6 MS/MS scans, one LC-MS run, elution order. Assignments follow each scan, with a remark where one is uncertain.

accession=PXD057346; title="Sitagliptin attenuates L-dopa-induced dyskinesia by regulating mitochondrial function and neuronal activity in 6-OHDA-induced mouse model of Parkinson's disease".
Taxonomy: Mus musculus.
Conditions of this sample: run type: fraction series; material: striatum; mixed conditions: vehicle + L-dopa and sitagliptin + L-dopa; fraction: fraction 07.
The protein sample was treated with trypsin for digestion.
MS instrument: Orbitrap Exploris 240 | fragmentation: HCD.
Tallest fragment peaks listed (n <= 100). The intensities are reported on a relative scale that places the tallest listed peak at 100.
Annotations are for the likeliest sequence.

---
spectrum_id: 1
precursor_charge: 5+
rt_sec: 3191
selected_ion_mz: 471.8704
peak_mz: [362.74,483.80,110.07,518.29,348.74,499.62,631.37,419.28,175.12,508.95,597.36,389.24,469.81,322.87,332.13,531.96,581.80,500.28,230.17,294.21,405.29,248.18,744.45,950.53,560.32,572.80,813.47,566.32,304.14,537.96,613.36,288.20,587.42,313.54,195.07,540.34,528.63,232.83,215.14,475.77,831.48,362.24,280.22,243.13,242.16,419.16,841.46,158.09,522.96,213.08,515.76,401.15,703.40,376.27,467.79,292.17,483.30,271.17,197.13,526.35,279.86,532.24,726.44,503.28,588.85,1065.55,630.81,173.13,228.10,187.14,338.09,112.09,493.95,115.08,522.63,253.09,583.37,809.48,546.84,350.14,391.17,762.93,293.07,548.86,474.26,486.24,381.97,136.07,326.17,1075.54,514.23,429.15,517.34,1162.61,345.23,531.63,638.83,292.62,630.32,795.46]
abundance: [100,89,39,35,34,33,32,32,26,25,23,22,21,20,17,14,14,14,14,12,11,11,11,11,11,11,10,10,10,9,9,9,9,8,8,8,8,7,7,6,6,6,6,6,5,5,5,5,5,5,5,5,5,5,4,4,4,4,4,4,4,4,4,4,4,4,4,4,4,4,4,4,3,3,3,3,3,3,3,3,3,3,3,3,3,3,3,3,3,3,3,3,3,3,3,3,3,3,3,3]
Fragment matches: none made
Proposed sequence: none found

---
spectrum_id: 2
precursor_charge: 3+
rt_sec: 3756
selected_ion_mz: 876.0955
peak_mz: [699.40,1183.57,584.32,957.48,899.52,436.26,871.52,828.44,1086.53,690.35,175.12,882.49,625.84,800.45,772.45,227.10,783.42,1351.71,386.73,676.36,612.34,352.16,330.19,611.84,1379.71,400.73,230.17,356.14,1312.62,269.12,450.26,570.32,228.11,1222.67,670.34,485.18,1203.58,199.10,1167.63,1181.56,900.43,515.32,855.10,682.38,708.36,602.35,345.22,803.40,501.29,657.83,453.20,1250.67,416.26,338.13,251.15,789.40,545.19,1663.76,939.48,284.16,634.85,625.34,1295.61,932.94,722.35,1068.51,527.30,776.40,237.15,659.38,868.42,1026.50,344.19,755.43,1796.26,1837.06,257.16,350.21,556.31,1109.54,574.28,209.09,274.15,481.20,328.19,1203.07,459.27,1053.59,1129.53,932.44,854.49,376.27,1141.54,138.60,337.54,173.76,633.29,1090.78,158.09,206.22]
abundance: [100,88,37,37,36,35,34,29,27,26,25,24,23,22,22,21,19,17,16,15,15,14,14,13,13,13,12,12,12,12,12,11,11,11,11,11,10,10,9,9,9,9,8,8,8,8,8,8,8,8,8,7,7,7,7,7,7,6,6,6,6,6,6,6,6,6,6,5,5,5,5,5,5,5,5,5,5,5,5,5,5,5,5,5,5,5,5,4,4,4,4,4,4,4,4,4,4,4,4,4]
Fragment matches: 175.12 -> y1 +R, 345.22 -> y3 +AV, 416.26 -> y4 +A, 515.32 -> y5 +V, 602.35 -> y6 +S, 699.40 -> y7 +P, 350.21 -> y7++, 828.44 -> y8 +E, 957.48 -> y9 +E, 1086.53 -> y10 +E, 1183.57 -> y11 +P, 1312.62 -> y12 +E, 501.29 -> b2 +[+229.1629]-DR, 251.15 -> b2++, 344.19 -> b3++ +W, 800.45 -> b4 +I, 400.73 -> b4++, 899.52 -> b5 +V, 450.26 -> b5++, 1053.59 -> b7 +PG, 527.30 -> b7++, 1167.63 -> b9 +GG, 584.32 -> b9++, 657.83 -> b10++ +M[+15.9949], 722.35 -> b11++ +E, 1141.54 -> b19++, 158.09 -> y1-NH3, 257.16 -> y2-NH3, 328.19 -> y3-NH3, 682.38 -> y7-NH3, 939.48 -> y9-H2O, 1068.51 -> y10-H2O, 1663.76 -> y17-CH4SO, 670.34 -> b3-NH3, 783.42 -> b4-NH3, 882.49 -> b5-NH3, 1250.67 -> b10-CH4SO, 1379.71 -> b11-CH4SO, 659.38 -> a3, 772.45 -> a4, 871.52 -> a5, 199.10 -> int(EP-CO), 209.09 -> int(EP-H2O), 227.10 -> int(EP), 269.12 -> int(PGGG), 284.16 -> int(PSV), 338.13 -> int(EPE-H2O), 356.14 -> int(EPE), 485.18 -> int(EPEE), 545.19 -> int(PGGGM[+15.9949]E), 230.17 -> whole tag
Proposed sequence: [+229.1629]-DRWIVPGGGM[+15.9949]EPEEEPSVAAVR, 99%

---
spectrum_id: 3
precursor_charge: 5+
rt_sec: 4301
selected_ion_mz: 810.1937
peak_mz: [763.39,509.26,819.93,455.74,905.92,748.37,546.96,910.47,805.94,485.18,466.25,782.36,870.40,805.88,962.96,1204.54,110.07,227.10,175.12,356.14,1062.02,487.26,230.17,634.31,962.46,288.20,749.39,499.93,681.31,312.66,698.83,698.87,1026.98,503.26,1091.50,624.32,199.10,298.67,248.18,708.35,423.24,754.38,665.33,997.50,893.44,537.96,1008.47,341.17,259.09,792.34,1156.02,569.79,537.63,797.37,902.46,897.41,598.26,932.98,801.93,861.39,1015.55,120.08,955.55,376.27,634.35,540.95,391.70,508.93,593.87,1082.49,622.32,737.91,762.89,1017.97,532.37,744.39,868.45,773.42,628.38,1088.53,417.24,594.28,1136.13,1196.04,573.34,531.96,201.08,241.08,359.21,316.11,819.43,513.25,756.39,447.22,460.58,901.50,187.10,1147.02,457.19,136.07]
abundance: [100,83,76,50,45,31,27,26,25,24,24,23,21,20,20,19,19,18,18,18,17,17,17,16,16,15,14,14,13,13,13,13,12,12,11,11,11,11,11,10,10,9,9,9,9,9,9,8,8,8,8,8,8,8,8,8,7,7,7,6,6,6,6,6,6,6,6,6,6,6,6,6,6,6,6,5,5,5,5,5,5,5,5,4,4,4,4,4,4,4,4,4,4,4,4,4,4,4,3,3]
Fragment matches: 175.12 -> y1 +R, 288.20 -> y2 +L, 417.24 -> y3 +E, 573.34 -> y4 +R, 773.42 -> y6 +AE, 910.47 -> y7 +H, 455.74 -> y7++, 513.25 -> y8++ +D, 569.79 -> y9++ +I, 634.31 -> y10++ +E, 698.83 -> y11++ +E, 748.37 -> y12++ +V, 805.88 -> y13++ +D, 870.40 -> y14++ +E, 905.92 -> y15++ +A, 962.46 -> y16++ +L, 1026.98 -> y17++ +E, 1091.50 -> y18++ +E, 1156.02 -> y19++ +E, 1204.54 -> y20++ +P, 359.21 -> b1 +[+229.1629]-E, 487.26 -> b3 +AG, 624.32 -> b4 +H, 312.66 -> b4++, 341.17 -> b5++ +G, 391.70 -> b6++ +T, 634.35 -> b8++ +QK[+229.1629], 423.24 -> b8+++, 698.87 -> b9++ +E, 466.25 -> b9+++, 763.39 -> b10++ +E, 509.26 -> b10+++, 819.93 -> b11++ +I, 546.96 -> b11+++, 868.45 -> b12++ +P, 932.98 -> b13++ +E, 622.32 -> b13+++, 997.50 -> b14++ +E, 665.33 -> b14+++, 1062.02 -> b15++ +E, 708.35 -> b15+++, 756.39 -> y6-NH3, 893.44 -> y7-NH3, 447.22 -> y7-NH3++, 1008.47 -> y8-NH3, 797.37 -> y13-NH3++, 861.39 -> y14-H2O++, 897.41 -> y15-NH3++, 1017.97 -> y17-H2O++, 1082.49 -> y18-H2O++, 1147.02 -> y19-H2O++, 199.10 -> int(PE-CO), 201.08 -> int(AE), 227.10 -> int(PE), 241.08 -> int(EE-H2O), 259.09 -> int(EE), 316.11 -> int(AED), 356.14 -> int(PEE), 485.18 -> int(PEEE), 598.26 -> int(PEEEL), 744.39 -> int(QK[+229.1629]EE), 110.07 -> imm(H), 230.17 -> whole tag, 962.96 -> y16++ isotope
Proposed sequence: [+229.1629]-EAGHGTQK[+229.1629]EEIPEEELAEDVEEIDHAERELR selected as M+1, 99%

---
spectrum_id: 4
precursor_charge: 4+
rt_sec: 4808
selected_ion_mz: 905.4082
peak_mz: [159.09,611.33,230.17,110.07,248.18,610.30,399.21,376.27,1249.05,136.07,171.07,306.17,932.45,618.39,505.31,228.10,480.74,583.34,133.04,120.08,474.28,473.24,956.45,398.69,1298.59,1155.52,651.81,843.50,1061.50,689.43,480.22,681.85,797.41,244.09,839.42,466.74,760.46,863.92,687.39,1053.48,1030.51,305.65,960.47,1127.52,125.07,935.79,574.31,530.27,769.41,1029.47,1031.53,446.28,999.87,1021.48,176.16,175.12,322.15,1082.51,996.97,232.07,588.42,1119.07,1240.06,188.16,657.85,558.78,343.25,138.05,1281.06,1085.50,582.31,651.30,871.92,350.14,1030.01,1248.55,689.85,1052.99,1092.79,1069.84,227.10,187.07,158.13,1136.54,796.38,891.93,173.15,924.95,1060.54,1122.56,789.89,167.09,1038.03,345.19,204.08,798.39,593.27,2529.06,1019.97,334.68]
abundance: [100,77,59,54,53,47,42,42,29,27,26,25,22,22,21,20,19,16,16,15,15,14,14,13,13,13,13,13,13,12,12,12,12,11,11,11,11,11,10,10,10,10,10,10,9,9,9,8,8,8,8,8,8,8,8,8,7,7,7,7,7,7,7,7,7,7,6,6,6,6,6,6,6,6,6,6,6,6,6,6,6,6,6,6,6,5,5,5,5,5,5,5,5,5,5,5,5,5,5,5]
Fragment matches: 376.27 -> y1 +K[+229.1629], 505.31 -> y2 +E, 618.39 -> y3 +L, 689.43 -> y4 +A, 760.46 -> y5 +A, 681.85 -> y10++, 789.89 -> y12++ +SE, 956.45 -> y15++ +GEF, 1085.50 -> y17++ +EE, 474.28 -> b4, 611.33 -> b5 +H, 306.17 -> b5++, 797.41 -> b6 +W, 399.21 -> b6++, 960.47 -> b7 +Y, 480.74 -> b7++, 530.27 -> b8++ +V, 558.78 -> b9++ +G, 651.81 -> b11++ +EG, 446.28 -> a4, 583.34 -> a5, 769.41 -> a6, 187.07 -> int(GE), 244.09 -> int(GEG), 322.15 -> int(WY-CO), 350.14 -> int(WY), 110.07 -> imm(H), 120.08 -> imm(F), 136.07 -> imm(Y), 159.09 -> imm(W), 230.17 -> whole tag
Proposed sequence: RAFVHWYVGEGM[+15.9949]EEGEFSEAREDMAALEK[+229.1629], 90%

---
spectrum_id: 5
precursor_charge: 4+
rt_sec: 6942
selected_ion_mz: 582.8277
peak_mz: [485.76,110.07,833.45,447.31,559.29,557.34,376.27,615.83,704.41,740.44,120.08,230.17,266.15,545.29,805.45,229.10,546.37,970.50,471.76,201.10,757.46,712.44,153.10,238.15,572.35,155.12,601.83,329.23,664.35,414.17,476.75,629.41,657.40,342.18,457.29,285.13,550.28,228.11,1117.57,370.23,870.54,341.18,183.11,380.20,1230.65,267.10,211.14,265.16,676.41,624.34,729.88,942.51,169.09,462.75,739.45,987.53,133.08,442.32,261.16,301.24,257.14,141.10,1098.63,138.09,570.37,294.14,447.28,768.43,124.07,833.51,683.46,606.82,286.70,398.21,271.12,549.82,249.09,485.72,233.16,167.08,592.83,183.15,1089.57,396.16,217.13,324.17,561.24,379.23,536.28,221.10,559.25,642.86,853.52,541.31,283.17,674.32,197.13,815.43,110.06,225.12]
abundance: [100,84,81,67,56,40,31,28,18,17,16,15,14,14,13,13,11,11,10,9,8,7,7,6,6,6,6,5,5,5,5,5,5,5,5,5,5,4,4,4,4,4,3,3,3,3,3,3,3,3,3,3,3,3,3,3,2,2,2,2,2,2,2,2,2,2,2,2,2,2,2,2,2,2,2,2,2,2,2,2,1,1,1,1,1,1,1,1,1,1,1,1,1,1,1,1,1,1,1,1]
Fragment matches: 376.27 -> y1 +K[+229.1629], 447.31 -> y2 +A, 546.37 -> y3 +V, 629.41 -> y4 +T[-18.0106], 757.46 -> y5 +Q, 870.54 -> y6 +L, 1098.63 -> y8 +PM, 549.82 -> y8++, 329.23 -> b1 +[+229.1629]-V, 442.32 -> b2 +L, 557.34 -> b3 +D, 704.41 -> b4 +F, 833.45 -> b5 +E, 970.50 -> b6 +H, 485.76 -> b6++, 1117.57 -> b7 +F, 559.29 -> b7++, 1230.65 -> b8 +L, 615.83 -> b8++, 664.35 -> b9++ +P, 729.88 -> b10++ +M, 739.45 -> y5-H2O, 740.44 -> y5-NH3, 370.23 -> y5-H2O++, 853.52 -> y6-NH3, 541.31 -> y8-NH3++, 815.43 -> b5-H2O, 476.75 -> b6-H2O++, 550.28 -> b7-H2O++, 606.82 -> b8-H2O++, 301.24 -> a1, 676.41 -> a4, 805.45 -> a5, 942.51 -> a6, 1089.57 -> a7, 155.12 -> int(T[-18.0106]V-CO), 183.11 -> int(T[-18.0106]V), 183.15 -> int(LP-CO), 201.10 -> int(PM-CO), 211.14 -> int(LP), 229.10 -> int(PM), 233.16 -> int(FL-CO), 249.09 -> int(EH-H2O), 257.14 -> int(HF-CO), 261.16 -> int(FL), 267.10 -> int(EH), 285.13 -> int(HF), 342.18 -> int(LPM), 396.16 -> int(FEH-H2O), 398.21 -> int(HFL), 414.17 -> int(FEH), 561.24 -> int(FEHF), 110.07 -> imm(H), 120.08 -> imm(F), 230.17 -> whole tag
Proposed sequence: [+229.1629]-VLDFEHFLPMLQT[-18.0106]VAK[+229.1629], 90%

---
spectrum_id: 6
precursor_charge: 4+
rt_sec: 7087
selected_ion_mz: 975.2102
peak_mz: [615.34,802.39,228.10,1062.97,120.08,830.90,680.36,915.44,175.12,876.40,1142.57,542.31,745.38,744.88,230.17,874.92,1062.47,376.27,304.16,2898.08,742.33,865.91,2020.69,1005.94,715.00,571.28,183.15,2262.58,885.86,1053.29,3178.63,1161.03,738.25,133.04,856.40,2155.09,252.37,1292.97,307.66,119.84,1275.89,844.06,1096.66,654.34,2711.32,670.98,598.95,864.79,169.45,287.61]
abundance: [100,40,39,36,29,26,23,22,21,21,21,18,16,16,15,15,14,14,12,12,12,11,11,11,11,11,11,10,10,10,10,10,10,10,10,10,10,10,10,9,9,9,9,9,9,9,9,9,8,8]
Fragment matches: 175.12 -> y1 +R, 304.16 -> y2 +E, 615.34 -> y5 +PTI, 915.44 -> y8 +AND, 1142.57 -> y10 +NL, 542.31 -> b5++, 680.36 -> b7++ +FE, 744.88 -> b8++ +E, 802.39 -> b9++ +N[+0.9840], 830.90 -> b10++ +G, 1062.47 -> b14++, 120.08 -> imm(F), 133.04 -> imm(C(cam)), 230.17 -> whole tag, 745.38 -> b8++ isotope, 1062.97 -> b14++ isotope
Proposed sequence: [+229.1629]-FFK[+229.1629]SDFEEN[+0.9840]GSM[+15.9949]DNVC[+57.0215]LFLNLANDPTIER, 90%